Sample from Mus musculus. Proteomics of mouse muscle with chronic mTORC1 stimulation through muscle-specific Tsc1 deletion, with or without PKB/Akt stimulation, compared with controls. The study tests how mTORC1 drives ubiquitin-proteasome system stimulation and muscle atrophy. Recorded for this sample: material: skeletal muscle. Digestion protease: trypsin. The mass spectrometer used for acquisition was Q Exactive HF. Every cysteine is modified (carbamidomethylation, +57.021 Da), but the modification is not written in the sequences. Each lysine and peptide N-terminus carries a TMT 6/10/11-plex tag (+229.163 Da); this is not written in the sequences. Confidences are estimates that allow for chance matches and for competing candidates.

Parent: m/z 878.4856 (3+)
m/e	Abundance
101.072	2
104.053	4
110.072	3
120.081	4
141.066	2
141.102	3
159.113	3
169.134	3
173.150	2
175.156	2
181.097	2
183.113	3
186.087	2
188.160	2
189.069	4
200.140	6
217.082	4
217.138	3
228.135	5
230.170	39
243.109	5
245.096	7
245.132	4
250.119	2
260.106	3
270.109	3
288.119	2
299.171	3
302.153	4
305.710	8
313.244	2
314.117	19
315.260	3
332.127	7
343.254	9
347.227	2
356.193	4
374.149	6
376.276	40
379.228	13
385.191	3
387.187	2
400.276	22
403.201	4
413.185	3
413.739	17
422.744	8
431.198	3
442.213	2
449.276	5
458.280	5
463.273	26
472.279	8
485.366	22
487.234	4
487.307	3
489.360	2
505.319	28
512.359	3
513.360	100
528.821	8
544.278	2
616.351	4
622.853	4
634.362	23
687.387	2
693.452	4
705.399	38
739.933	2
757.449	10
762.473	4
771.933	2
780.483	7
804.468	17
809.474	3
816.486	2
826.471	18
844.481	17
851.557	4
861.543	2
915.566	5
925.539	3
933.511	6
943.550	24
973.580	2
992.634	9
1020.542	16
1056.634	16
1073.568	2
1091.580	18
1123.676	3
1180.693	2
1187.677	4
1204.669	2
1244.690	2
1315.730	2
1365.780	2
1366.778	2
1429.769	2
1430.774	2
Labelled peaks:
- imm. M, 104.053
- internal AN, 186.087
- internal MG, 189.069
- internal NI-CO, 200.140
- internal SE, 217.082
- internal LM-CO, 217.138
- internal NI, 228.135
- tag ion, 230.170
- internal GAN, 243.109
- internal PM[Oxidation], 245.096
- internal LM, 245.132
- internal MGA, 260.106
- internal ASE-H2O, 270.109
- internal ASE, 288.119
- internal ANI, 299.171
- internal LMG, 302.153
- internal PM[Oxidation]S-H2O, 314.117
- a1, 315.260
- internal PM[Oxidation]S, 332.127
- b1, 343.254
- internal GANI, 356.193
- internal MGAN, 374.149
- y1, 376.276
- internal ASEV, 387.187
- b2, 400.276
- internal PM[Oxidation]SV, 431.198
- a3, 485.366
- y2-H2O, 487.307
- y2, 505.319
- b3, 513.360
- internal PM[Oxidation]SVL, 544.278
- y3-H2O, 616.351
- y3, 634.362
- y4-H2O, 687.387
- b5-CH4SO, 693.452
- y4, 705.399
- b5, 757.449
- b6-CH4SO, 780.483
- y5, 804.468
- a6, 816.486
- b6-H2O, 826.471
- b6, 844.481
- b7-H2O, 925.539
- y6, 933.511
- b7, 943.550
- b8-CH4SO, 992.634
- y7, 1020.542
- b8, 1056.634
- y8-H2O, 1073.568
- y8, 1091.580
- b9-CH4SO, 1123.676
- b10-CH4SO, 1180.693
- b9, 1187.677
- y9, 1204.669
- b10, 1244.690
- b11, 1315.730
- b12-CH4SO, 1365.780
- b12-CH4SO+i, 1366.778
- b12, 1429.769
- b12+i, 1430.774
Best hit: LGIPM[Oxidation]SVLMGANIASEVAEEK
Conf.: near certain, 99%
Mods: oxidation on M5
Molecular formula: C109[13C]8H199N25[15N]2O36S2
Calculated mass: 2632.4222 Da
Mass error: +4.9 ppm
Intensity explained: 77%
Bond coverage: 19 of 20
Source protein: Glycerol-3-phosphate dehydrogenase [NAD(+)], cytoplasmic (Gpd1, P13707)
Species: Mus musculus
Measured neutral mass: 2632.435 Da